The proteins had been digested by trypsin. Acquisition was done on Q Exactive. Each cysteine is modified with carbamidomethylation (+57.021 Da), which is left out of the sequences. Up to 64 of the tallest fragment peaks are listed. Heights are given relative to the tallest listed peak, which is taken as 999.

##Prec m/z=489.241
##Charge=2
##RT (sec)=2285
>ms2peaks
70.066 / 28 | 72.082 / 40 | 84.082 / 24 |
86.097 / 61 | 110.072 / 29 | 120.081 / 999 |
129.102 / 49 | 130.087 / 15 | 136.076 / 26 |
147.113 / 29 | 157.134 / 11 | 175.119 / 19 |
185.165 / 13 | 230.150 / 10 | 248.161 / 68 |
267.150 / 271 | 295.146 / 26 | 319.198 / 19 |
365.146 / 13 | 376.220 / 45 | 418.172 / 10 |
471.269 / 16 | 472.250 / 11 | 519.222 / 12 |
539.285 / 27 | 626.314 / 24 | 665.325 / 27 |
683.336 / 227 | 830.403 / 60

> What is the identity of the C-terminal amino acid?
The residue is lysine (K).

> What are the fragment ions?
147.113 = y(1), 248.161 = y(2), 319.198 = y(3), 376.220 = y(4), 539.285 = y(5), 626.314 = y(6), 683.336 = y(7), 830.403 = y(8), 295.146 = b(2), 129.102 = y(1)-H2O, 130.087 = y(1)-NH3, 230.150 = y(2)-H2O, 665.325 = y(7)-H2O, 267.150 = a(2), 365.146 = GSYG internal, 84.082 = Imm-K-NH3, 120.081 = Imm-F, 136.076 = Imm-Y

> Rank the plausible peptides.
FFGSYGATK - confident

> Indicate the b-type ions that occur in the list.
b2.

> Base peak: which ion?
Ion Imm-F is the peak at m/z 120.081: the immonium ion of phenylalanine.

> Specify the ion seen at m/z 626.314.
For m/z 626.314, the assignment is y(6): the last 6 residues (SYGATK), charge 1+.

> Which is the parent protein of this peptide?
Short-chain dehydrogenase/reductase SDR (Pden_3714, A1B8D7), residues 167 to 175.